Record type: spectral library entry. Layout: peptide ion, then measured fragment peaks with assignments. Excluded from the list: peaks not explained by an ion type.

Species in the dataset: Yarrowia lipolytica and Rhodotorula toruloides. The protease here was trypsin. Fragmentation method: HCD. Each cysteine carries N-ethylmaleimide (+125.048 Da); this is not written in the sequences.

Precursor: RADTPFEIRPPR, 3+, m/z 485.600
[
120.080 / 6 "Imm-F"
157.108 / 3 "y(1)-H2O"
175.118 / 10 "y(1)"
215.137 / 9 "int. EI-CO"
243.132 / 5 "int. EI"
271.141 / 3 "b(5)++"
319.708 / 100 "y(5)++"
343.171 / 22 "b(3)"
369.224 / 18 "y(3)"
444.219 / 19 "b(4)"
479.594 / 7 "precursor-H2O+++"
479.924 / 65 "precursor-NH3+++"
506.287 / 7 "y(8)++"
508.299 / 8 "y(4)-NH3"
543.786 / 9 "b(9)++"
556.813 / 40 "y(9)++"
614.327 / 8 "y(10)++"
621.382 / 14 "y(5)-NH3"
649.846 / 15 "y(11)++"
688.343 / 8 "b(6)"
750.425 / 9 "y(6)-NH3"
789.386 / 7 "a(7)"
800.362 / 4 "b(7)-NH3"
817.383 / 48 "b(7)"
]
ID confidence: secure, 99%

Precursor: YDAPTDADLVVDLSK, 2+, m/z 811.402
[
136.075 / 18 "Imm-Y"
199.107 / 8 "int. PT"
216.131 / 6 "y(2)-H2O"
234.144 / 13 "y(2)"
251.102 / 15 "a(2)"
279.097 / 62 "b(2)"
314.134 / 14 "int. PTD"
347.227 / 11 "y(3)"
350.134 / 11 "b(3)"
385.169 / 7 "int. DAPT"
462.255 / 21 "y(4)"
561.325 / 20 "y(5)"
636.839 / 100 "y(12)++"
660.392 / 8 "y(6)"
672.355 / 33 "y(13)++"
773.478 / 10 "y(7)"
888.505 / 21 "y(8)"
959.541 / 20 "y(9)"
1074.568 / 31 "y(10)"
1175.612 / 34 "y(11)"
1272.667 / 62 "y(12)"
1343.713 / 10 "y(13)"
]
ID confidence: secure, 99%

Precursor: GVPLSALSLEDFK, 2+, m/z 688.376
[
120.080 / 11 "Imm-F"
129.101 / 13 "a(2)"
147.112 / 5 "y(1)"
173.128 / 6 "int. LS-CO"
183.148 / 18 "int. PL-CO"
185.127 / 4 "int. AL"
201.122 / 4 "int. LS"
211.143 / 15 "int. PL"
254.150 / 4 "b(3)"
294.179 / 11 "y(2)"
298.175 / 7 "int. PLS"
367.231 / 3 "b(4)"
369.212 / 5 "int. PLSA"
482.295 / 7 "int. PLSAL"
601.326 / 17 "y(11)-H2O++"
610.331 / 100 "y(11)++"
651.332 / 4 "y(5)"
679.378 / 4 "precursor-H2O++"
738.365 / 16 "y(6)"
851.451 / 13 "y(7)"
922.484 / 14 "y(8)"
1009.518 / 50 "y(9)"
1122.598 / 13 "y(10)"
1219.651 / 17 "y(11)"
]
ID confidence: secure, 99%

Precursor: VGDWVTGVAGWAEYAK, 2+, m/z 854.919
[
136.075 / 5 "Imm-Y"
147.112 / 5 "y(1)"
159.091 / 21 "Imm-W"
201.121 / 4 "y(2)-NH3"
218.149 / 5 "y(2)"
258.161 / 5 "int. WV-CO"
272.122 / 10 "b(3)"
286.155 / 3 "int. WV"
302.112 / 5 "int. DW"
381.213 / 5 "y(3)"
430.207 / 23 "a(4)"
440.192 / 3 "b(4)-H2O"
458.203 / 23 "b(4)"
510.256 / 7 "y(4)"
529.278 / 13 "a(5)"
557.271 / 14 "b(5)"
581.294 / 12 "y(5)"
640.310 / 4 "b(6)-H2O"
658.324 / 6 "b(6)"
715.340 / 5 "b(7)"
767.374 / 6 "y(6)"
814.413 / 5 "b(8)"
824.392 / 26 "y(7)"
845.920 / 7 "precursor-H2O++"
895.430 / 39 "y(8)"
994.494 / 10 "y(9)"
1051.520 / 44 "y(10)"
1152.568 / 100 "y(11)"
1251.639 / 25 "y(12)"
]
ID confidence: secure, 99%